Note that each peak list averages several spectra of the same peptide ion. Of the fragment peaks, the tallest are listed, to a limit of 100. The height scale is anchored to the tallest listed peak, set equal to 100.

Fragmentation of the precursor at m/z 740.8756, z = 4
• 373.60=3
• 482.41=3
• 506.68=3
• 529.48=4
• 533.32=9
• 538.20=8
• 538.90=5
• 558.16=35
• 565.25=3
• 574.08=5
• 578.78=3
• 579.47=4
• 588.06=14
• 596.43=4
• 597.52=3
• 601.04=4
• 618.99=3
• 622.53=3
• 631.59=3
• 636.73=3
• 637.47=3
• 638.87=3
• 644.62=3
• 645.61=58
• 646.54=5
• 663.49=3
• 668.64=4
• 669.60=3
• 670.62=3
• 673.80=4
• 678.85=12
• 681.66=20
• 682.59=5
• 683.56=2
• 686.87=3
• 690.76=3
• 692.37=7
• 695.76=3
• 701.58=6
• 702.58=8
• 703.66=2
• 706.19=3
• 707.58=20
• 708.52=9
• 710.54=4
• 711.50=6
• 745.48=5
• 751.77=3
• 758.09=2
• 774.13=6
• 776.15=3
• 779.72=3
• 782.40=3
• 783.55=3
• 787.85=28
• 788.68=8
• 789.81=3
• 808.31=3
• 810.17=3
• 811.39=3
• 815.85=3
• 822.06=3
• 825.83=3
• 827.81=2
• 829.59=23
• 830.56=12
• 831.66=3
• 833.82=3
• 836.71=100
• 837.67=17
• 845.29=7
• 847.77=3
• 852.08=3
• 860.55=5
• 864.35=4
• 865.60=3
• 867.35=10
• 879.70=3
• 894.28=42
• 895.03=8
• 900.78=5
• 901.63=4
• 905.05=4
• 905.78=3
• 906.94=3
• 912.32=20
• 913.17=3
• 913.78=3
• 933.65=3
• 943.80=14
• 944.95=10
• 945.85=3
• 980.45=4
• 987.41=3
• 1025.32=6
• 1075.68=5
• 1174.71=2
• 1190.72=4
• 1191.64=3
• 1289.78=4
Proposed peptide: KLNKGELEYVDPDIRPPS(ph)PPPIYDK - 98%
Explained intensity: 45%
Cleavages seen: 7 of 24
Annotation: 829.59 -> y7, 787.85 -> y13^2+, 836.71 -> y14^2+, 558.16 -> y14^3+, 943.80 -> y16^2+, 783.55 -> b7, 912.32 -> b8, 1174.71 -> b10, 588.06 -> b10^2+, 645.61 -> b11^2+, 681.66 -> y12-98^2+, 678.85 -> b18-98^3+, 830.56 -> y7 M+1, 913.17 -> b8 M+1

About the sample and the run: The sample analysed here came from Plasmodium falciparum. The method of fragmentation was CID. The fragment scans are low resolution (about ±0.5 m/z).